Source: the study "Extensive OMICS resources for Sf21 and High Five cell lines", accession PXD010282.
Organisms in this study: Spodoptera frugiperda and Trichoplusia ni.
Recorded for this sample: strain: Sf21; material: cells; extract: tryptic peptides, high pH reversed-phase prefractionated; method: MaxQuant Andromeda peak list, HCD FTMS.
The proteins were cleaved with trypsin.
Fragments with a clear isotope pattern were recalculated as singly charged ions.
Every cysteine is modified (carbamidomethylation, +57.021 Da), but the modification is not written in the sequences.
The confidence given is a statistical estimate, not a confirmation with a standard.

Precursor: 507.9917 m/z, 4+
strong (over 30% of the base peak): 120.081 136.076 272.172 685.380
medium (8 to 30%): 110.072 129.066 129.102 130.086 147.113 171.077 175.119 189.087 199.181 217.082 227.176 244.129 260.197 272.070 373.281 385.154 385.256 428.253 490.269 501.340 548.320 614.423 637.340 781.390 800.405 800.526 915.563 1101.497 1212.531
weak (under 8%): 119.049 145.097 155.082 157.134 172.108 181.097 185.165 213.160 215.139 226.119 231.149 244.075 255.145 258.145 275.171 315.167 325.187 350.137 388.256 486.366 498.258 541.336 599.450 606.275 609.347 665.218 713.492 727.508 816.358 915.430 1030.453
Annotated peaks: 175.12 is y1, 272.17 is y2, 385.26 is y3, 548.32 is y4, 685.38 is y5, 915.43 is y7, 1030.45 is y8, 1101.50 is y9, 244.13 is b2, 490.27 is b4, 637.34 is b5, 800.41 is b6, 255.15 is y2-17, 226.12 is b2-18, 325.19 is b3-18, 1212.53 is b10-17, 606.28 is b10-18^2, 110.07 is imm. H, 120.08 is imm. F, 136.08 is imm. Y
Peptide call: KDVFFYQADDDHYIPR
Posterior probability: 0.99
Chemical formula: C94H129N23O28 | Theoretical neutral mass: 2027.9377 Da | Bond coverage: 12 of 15 | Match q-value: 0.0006 | Measured neutral mass: 2027.938 Da